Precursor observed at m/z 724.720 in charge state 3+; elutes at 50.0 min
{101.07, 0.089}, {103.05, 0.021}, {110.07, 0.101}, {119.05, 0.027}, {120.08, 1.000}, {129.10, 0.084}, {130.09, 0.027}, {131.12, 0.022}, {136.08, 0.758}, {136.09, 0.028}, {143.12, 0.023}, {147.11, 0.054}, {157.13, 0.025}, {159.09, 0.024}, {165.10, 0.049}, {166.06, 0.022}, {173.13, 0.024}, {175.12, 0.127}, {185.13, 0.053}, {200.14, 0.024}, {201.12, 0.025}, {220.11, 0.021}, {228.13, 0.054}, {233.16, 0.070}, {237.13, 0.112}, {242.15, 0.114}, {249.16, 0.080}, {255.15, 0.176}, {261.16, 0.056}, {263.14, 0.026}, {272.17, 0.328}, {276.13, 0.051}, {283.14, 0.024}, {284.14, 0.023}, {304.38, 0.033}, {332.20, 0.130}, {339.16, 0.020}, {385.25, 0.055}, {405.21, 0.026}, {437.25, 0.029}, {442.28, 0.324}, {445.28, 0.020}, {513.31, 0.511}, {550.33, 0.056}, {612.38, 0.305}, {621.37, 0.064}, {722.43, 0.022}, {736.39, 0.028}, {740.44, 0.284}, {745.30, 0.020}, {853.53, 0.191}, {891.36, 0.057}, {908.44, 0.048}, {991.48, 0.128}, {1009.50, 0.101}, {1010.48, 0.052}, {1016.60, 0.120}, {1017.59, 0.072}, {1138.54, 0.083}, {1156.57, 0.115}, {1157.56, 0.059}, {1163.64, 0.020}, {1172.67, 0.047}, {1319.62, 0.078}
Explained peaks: y1+ +R at 175.12, y2+ +P at 272.17, y3+ +L at 385.25, y4+ +G at 442.28, y5+ +A at 513.31, y6+ +V at 612.38, y7+ +Q at 740.44, y8+ +L at 853.53, y9+ +Y at 1016.60, y10+ +F at 1163.64, b2+ +VH at 237.13, b4+ +SL at 437.25, b5+ +L at 550.33, b6+ +A at 621.37, b7+ +D at 736.39, b9+ +DG at 908.44, b10+ +T at 1009.50, b11+ +F at 1156.57, b12+ +Y at 1319.62, y2-NH3+ at 255.15, b10-H2O+ at 991.48, b11-H2O+ at 1138.54, int(LA-CO) at 157.13, int(SL-CO) at 173.13, int(LA) at 185.13, int(QV-CO) at 200.14, int(SL) at 201.12, int(QV) at 228.13, int(LQ) at 242.15, int(YLQ) at 405.21, immonium Q at 101.07, immonium H at 110.07, immonium F at 120.08, immonium Y at 136.08
What it could be:
* VHSLLADDGTFYLQVAGLPR | 0.99
Mods: none | Monoisotopic mass: 2171.1375 Da | Explained intensity: 82% | Bond coverage: 16 of 19 | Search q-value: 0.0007 | From protein: sphingolipid C(9)-methyltransferase (PCOR1329_LOCUS10257, A0ABN9QDN5) | Protein positions: 279-298 | Residues whose order the peaks leave open: V1-H2, S3-L4, D8-G9

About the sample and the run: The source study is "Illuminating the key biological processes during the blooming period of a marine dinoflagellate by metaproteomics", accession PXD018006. This sample is of Prorocentrum donghaiense origin. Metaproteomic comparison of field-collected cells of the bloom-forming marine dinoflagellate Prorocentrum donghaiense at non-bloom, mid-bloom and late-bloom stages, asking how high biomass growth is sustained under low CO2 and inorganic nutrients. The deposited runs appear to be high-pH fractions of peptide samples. Sample conditions: material: cells (field phytoplankton); setting: coastal sea, dinoflagellate bloom area; extract: tryptic peptides, high-pH reversed-phase fraction. Protease for the digest: trypsin. Data were collected with HCD fragmentation on Q Exactive HF.